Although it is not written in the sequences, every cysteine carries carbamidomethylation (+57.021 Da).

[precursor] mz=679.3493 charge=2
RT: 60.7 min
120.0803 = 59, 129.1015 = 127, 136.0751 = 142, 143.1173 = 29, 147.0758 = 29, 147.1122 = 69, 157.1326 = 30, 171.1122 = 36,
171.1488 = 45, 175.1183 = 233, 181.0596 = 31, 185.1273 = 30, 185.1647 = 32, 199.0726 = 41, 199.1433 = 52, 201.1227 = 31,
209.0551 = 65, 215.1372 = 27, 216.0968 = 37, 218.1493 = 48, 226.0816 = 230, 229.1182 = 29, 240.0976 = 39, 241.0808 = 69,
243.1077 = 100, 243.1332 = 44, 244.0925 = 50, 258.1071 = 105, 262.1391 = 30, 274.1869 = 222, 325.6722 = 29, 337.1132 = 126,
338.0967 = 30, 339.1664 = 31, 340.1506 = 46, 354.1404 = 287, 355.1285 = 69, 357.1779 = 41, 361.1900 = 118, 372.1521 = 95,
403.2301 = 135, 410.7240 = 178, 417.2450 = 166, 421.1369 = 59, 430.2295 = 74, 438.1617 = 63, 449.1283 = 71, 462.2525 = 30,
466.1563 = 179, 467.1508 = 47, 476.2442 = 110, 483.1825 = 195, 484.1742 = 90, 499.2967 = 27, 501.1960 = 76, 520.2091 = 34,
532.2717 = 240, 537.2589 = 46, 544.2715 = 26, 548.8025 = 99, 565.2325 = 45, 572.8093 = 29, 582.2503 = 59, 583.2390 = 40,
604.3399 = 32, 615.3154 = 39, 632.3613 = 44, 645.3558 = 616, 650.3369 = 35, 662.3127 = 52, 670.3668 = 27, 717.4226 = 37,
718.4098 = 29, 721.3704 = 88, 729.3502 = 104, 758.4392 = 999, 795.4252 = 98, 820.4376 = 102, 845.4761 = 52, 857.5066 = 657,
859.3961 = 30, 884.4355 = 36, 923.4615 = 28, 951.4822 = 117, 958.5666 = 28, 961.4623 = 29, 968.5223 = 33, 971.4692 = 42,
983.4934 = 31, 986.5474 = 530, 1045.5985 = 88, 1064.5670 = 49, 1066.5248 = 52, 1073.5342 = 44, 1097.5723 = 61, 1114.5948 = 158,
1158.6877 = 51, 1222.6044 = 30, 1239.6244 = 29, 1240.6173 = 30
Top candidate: ENQEVILEEVR
Estimated confidence: 0.99
PTMs: none; Formula: C57H96N16O22; Calculated monoisotopic mass: 1356.6885 Da; Backbone bonds with an ion: 9 of 10; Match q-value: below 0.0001; Observed mass: 1356.684 Da
Identified fragments: y1+ at 175.1183; y2+ at 274.1869; y3+ at 403.2301; y4+ at 532.2717; y5+ at 645.3558; y6+ at 758.4392; y7+ at 857.5066; y8+ at 986.5474; b2+ at 244.0925; b3+ at 372.1521; b4+ at 501.1960; y9-NH3+ at 1097.5723; y9-H2O++ at 548.8025; b2-H2O+ at 226.0816; b3-H2O+ at 354.1404; b3-NH3+ at 355.1285; b4-H2O+ at 483.1825; b5-H2O+ at 582.2503; b5-NH3+ at 583.2390; a2+ at 216.0968; internal EV-CO at 201.1227; internal LE-CO at 215.1372; internal EV at 229.1182; internal QE-H2O at 240.0976; internal NQ at 243.1077; internal LE at 243.1332; internal QE at 258.1071; internal QEV-H2O at 339.1664; internal QEV at 357.1779

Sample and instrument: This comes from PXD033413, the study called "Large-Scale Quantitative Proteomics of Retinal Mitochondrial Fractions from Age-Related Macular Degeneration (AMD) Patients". The sample comes from Homo sapiens. Sample details: material: retinal pigment epithelium, organelle-enriched fraction; clinical group: early AMD (Minnesota Grading System stage 2). Protease for the digest: trypsin. Instrument for these spectra: Orbitrap Fusion Lumos.